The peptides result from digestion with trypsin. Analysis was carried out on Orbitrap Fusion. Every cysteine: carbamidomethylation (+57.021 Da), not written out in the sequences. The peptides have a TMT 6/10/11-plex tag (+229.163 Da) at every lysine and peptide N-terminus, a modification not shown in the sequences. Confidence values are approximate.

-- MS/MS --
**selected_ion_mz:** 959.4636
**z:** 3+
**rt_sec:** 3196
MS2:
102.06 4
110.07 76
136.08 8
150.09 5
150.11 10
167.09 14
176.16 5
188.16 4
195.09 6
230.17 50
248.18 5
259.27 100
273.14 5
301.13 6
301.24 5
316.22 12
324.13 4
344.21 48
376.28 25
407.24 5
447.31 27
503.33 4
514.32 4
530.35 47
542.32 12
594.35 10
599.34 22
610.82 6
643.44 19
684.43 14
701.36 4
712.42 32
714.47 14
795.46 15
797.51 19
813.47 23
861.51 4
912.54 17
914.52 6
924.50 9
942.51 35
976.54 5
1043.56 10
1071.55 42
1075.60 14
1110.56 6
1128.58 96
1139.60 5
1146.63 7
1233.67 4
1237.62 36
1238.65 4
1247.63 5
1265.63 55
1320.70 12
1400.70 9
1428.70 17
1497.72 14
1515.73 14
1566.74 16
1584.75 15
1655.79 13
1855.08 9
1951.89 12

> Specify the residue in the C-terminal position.
It is lysine (K).

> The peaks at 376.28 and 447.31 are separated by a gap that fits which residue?
The residue mass of alanine (A) is 71.04, which matches the gap of 71.03.

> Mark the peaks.
102.06: immonium E | 110.07: immonium H | 136.08: immonium Y | 167.09: internal GH-CO | 195.09: internal GH | 230.17: tag ion | 273.14: internal HY-CO | 301.13: internal HY | 316.22: a1 | 324.13: internal EGH | 344.21: b1 | 376.28: y1 | 447.31: y2 | 514.32: a3 | 530.35: y3-CH4SO | 542.32: b3 | 594.35: y3 | 599.34: b4 | 643.44: y4-CH4SO | 684.43: a5 | 712.42: b5 | 714.47: y5-CH4SO | 795.46: b6-H2O | 813.47: b6 | 861.51: y6-CH4SO | 914.52: a7 | 924.50: b7-H2O | 942.51: b7 | 976.54: y7-CH4SO | 1043.56: a8 | 1071.55: b8 | 1110.56: b9-H2O | 1128.58: b9 | 1139.60: y8-CH4SO | 1247.63: b10-H2O | 1265.63: b10 | 1400.70: a11 | 1428.70: b11 | 1497.72: b12-H2O | 1515.73: b12 | 1584.75: b13-H2O | 1655.79: b14-H2O | 1951.89: b16

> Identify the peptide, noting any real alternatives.
NPTGLTEEGHYSSAYDM[+15.9949]AIM[+15.9949]AK
P(correct): 99%

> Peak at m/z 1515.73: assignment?
The signal at m/z 1515.73 corresponds to b12, namely the first 12 residues (NPTGLTEEGHYS), charge 1+.

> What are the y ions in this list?
y1, y2 and y3.